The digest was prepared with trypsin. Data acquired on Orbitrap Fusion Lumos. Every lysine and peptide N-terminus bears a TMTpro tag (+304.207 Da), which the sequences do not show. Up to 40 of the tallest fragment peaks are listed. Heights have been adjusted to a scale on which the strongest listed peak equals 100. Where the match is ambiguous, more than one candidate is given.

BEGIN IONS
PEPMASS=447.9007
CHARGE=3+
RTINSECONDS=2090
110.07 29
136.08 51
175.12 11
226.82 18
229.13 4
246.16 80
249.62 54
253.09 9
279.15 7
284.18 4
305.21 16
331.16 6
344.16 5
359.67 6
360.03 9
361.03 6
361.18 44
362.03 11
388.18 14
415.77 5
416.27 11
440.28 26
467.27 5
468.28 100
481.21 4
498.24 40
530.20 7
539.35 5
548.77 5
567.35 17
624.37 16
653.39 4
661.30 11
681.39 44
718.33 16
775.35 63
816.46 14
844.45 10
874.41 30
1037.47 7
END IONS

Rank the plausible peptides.
  YVGGYHDAR	high, 99%

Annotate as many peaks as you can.
  110.07 Imm-H
  136.08 Imm-Y
  175.12 y1+
  229.13 y2-NH3+
  246.16 y2+
  249.62 y4++
  253.09 int(HD)
  305.21 tag ion
  331.16 y5++
  344.16 y3-NH3+
  359.67 y6++
  361.18 y3+
  388.18 y7++
  440.28 a1+
  468.28 b1+
  481.21 y4-NH3+
  498.24 y4+
  539.35 a2+
  548.77 b7++
  567.35 b2+
  624.37 b3+
  653.39 a4+
  661.30 y5+
  681.39 b4+
  718.33 y6+
  775.35 y7+
  816.46 a5+
  844.45 b5+
  874.41 y8+

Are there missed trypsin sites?
No, none.

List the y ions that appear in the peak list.
y1, y2, y3, y4, y5, y6, y7 and y8.

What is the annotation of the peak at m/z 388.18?
m/z 388.18 = y7++; the last 7 residues (GGYHDAR), charge 2+.

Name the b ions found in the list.
b1, b2, b3, b4, b5 and b7.